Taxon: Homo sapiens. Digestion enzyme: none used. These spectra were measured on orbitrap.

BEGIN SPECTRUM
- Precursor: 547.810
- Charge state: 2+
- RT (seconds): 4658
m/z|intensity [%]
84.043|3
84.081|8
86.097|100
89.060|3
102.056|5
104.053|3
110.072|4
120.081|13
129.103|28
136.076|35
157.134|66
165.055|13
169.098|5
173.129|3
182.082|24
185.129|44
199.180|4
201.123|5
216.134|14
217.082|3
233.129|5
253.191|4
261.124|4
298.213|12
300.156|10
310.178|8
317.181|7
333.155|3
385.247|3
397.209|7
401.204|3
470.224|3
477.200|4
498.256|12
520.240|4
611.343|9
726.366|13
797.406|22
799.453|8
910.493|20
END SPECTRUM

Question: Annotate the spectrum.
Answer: {"182.082": "y1 +Y", "310.178": "y2 +K", "397.209": "y3 +S", "498.256": "y4 +T", "611.343": "y5 +I", "726.366": "y6 +D", "797.406": "y7 +A", "910.493": "y8 +L", "185.129": "b2 +AL", "298.213": "b3 +L", "157.134": "a2", "216.134": "int SK", "300.156": "int LAD", "317.181": "int TSK", "401.204": "int ADIT", "84.081": "immonium K-17", "86.097": "immonium L/I", "136.076": "immonium Y"}

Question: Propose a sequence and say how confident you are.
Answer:
1) ALLADITSKY - 0.99

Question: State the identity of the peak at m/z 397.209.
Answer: At m/z 397.209 the ion is y3, which denotes the last 3 residues (SKY), charge 1+.

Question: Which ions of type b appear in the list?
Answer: b2 and b3.

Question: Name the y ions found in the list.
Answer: y1, y2, y3, y4, y5, y6, y7 and y8.

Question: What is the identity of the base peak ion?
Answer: For m/z 86.097, the assignment is immonium L/I: the immonium ion of leucine or isoleucine.